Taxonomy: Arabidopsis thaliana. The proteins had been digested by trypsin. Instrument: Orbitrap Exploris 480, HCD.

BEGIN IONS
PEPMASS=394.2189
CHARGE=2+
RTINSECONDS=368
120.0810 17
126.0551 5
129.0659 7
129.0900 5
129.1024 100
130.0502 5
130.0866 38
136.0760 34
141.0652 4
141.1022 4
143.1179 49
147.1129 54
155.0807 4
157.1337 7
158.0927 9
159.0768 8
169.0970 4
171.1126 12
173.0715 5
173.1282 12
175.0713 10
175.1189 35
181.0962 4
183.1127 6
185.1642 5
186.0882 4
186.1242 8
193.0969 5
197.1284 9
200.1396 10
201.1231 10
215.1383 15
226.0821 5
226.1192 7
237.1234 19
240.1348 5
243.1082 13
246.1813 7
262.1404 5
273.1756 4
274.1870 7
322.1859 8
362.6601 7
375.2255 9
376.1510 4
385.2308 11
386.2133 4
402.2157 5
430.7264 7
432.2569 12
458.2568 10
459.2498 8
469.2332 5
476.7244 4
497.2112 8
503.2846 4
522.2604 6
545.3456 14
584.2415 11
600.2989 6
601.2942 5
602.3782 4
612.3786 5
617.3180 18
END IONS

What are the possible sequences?
AVNQLDK
Estimated probability: 0.95

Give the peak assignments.
* 129.10 = y1-H2O
* 130.09 = y1-NH3
* 143.12 = a2
* 147.11 = y1
* 171.11 = b2
* 262.14 = y2
* 375.23 = y3
* 503.28 = y4
* 600.30 = y5-NH3
* 617.32 = y5